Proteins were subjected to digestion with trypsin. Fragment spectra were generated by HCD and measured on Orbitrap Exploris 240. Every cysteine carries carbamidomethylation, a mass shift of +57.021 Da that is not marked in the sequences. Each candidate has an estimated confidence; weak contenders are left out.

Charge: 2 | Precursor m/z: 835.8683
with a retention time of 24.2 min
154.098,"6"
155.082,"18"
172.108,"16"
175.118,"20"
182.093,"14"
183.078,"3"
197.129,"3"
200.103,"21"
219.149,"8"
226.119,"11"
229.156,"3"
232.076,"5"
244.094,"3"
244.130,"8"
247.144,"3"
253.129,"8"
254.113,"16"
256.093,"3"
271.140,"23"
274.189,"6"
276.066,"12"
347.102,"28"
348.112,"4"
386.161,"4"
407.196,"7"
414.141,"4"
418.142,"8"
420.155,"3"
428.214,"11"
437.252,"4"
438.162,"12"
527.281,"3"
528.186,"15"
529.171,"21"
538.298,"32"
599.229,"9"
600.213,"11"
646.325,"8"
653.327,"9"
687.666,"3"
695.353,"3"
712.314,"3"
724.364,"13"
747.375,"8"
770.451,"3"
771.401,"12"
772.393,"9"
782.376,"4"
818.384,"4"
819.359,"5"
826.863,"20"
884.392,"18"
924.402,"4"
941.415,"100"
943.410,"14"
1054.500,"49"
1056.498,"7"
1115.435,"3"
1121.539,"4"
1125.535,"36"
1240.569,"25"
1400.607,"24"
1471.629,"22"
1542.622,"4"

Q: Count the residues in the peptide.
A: The peptide has 15 residues.

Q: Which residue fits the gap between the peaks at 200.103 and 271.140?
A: The gap equals 71.037 and corresponds to alanine (A), which has a residue mass of 71.037.

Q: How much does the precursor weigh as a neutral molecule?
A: Subtract 1.00728 from the m/z and multiply the result by 2: 1669.722 Da.

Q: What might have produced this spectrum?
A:
1) QAACDALGCADTYVR (almost certain)

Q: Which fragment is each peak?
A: 172.108 (a2), 175.118 (y1), 182.093 (b2-H2O), 183.078 (b2-NH3), 200.103 (b2), 232.076 (internal-AC), 253.129 (b3-H2O), 254.113 (b3-NH3), 271.140 (b3), 274.189 (y2), 276.066 (internal-CD), 347.102 (internal-ACD), 414.141 (b4-NH3), 418.142 (internal-AACD), 437.252 (y3), 528.186 (b5-H2O), 529.171 (b5-NH3), 538.298 (y4), 599.229 (b6-H2O), 600.213 (b6-NH3), 653.327 (y5), 712.314 (b7-H2O), 724.364 (y6), 826.863 (prec-H2O(2+)), 884.392 (y7), 941.415 (y8), 1054.500 (y9), 1115.435 (b11-H2O), 1125.535 (y10), 1240.569 (y11), 1400.607 (y12), 1471.629 (y13)

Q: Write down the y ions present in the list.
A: y1, y2, y3, y4, y5, y6, y7, y8, y9, y10, y11, y12 and y13.

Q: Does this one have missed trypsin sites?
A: There are none.

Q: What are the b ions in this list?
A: b2 and b3.